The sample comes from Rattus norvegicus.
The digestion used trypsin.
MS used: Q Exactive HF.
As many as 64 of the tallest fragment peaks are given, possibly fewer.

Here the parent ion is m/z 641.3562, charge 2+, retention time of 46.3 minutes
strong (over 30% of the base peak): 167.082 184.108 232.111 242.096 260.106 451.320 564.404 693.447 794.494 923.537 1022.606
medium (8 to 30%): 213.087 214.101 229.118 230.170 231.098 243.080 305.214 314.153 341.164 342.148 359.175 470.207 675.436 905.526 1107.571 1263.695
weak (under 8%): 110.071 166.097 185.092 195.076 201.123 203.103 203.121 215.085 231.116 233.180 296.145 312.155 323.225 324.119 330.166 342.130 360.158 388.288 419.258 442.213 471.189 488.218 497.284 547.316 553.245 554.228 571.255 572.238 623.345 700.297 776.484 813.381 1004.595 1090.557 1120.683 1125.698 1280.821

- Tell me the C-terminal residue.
  That is lysine (K).

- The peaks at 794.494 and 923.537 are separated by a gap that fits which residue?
  That is a gap of 129.043, so it matches glutamate (E) (residue mass 129.043).

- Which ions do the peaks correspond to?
  y1 +K(tmtpro) (451.320), y2 +L (564.404), y3 +E (693.447), y4 +T (794.494), y5 +E (923.537), y6 +V (1022.606), b2 +QM (260.106), b3 +V (359.175), b4 +E (488.218), y3-H2O (675.436), y4-H2O (776.484), y5-H2O (905.526), y6-H2O (1004.595), b2-H2O (242.096), b2-NH3 (243.080), b3-H2O (341.164), b3-NH3 (342.148), b4-H2O (470.207), b4-NH3 (471.189), b5-H2O (571.255), b5-NH3 (572.238), b6-H2O (700.297), b7-H2O (813.381), a2 (232.111), int. VE-CO (201.123), int. ET-CO (203.103), int. MV-CO (203.121), int. ET-H2O (213.087), int. VE (229.118), int. ET (231.098), int. MV (231.116), int. VET-H2O (312.155), int. VET (330.166), int. MVE (360.158), intact tag (305.214)

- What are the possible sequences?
  QMVETELK(tmtpro) (confidence 99%)

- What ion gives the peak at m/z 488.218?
  That peak, m/z 488.218, is b4: the first 4 residues (QMVE), charge 1+.

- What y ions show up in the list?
  y1, y2, y3, y4, y5 and y6.

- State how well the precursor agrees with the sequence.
  The calculated m/z is 641.3558, so the error is +0.6 ppm.